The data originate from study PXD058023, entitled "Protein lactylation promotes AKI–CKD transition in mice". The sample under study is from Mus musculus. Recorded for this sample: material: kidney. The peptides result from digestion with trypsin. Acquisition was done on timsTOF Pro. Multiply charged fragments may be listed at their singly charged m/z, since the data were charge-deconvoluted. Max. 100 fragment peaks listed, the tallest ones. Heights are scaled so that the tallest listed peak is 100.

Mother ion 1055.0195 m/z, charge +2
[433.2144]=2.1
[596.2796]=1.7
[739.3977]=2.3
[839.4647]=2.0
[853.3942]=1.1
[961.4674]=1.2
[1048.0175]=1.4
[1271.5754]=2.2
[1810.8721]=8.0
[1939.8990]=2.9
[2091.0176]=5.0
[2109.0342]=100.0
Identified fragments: 433.2144 y5+, 596.2796 y6+ +Y, 1271.5754 y11+, 1810.8721 y15+, 739.3977 b6+, 2109.0342 precursor+
Leading candidate: VAQPK[hydroxyisobutyryl]EVYQQQQYGSGGR (prob. 40%) / anything else (prob. 60%)
Measured neutral mass: 2108.024 Da